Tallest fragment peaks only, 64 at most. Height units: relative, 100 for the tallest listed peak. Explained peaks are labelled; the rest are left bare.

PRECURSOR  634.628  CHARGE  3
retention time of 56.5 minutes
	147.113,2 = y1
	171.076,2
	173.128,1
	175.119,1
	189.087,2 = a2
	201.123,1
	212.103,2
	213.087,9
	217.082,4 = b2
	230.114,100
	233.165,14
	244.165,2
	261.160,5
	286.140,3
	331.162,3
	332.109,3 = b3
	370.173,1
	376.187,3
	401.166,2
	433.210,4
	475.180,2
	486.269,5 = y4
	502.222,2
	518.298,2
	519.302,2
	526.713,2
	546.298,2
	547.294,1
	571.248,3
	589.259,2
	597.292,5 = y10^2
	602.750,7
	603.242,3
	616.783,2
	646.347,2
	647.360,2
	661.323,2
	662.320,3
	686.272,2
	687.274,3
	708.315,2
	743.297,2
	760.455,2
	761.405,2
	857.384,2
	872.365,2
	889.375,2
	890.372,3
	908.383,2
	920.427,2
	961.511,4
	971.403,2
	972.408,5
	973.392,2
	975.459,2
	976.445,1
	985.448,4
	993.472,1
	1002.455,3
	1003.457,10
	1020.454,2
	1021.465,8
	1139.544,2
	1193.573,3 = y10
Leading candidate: TDDTYIPLNHMDPNQK
Certainty: very likely, 90%
Formula: C81H124N22O29S | Calculated mass: 1900.8625 Da | Share of listed intensity explained: 8% | Cleavages seen: 5 of 15 | Source protein: 2-oxoadipate dehydrogenase complex component E1 (DHTKD1, A0A3Q1M6S6) | Protein positions: 614-629 | Precursor neutral mass: 1900.862 Da | Residues the ladder does not order: T1-D2, T4-I6, P7-D12, P13-Q15

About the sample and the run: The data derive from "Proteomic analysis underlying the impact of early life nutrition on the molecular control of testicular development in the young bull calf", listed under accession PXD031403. Sample species: Bos taurus. Conditions of this sample: material: testes parenchyma. Digested with trypsin. Recorded with HCD fragmentation (instrument: Q Exactive).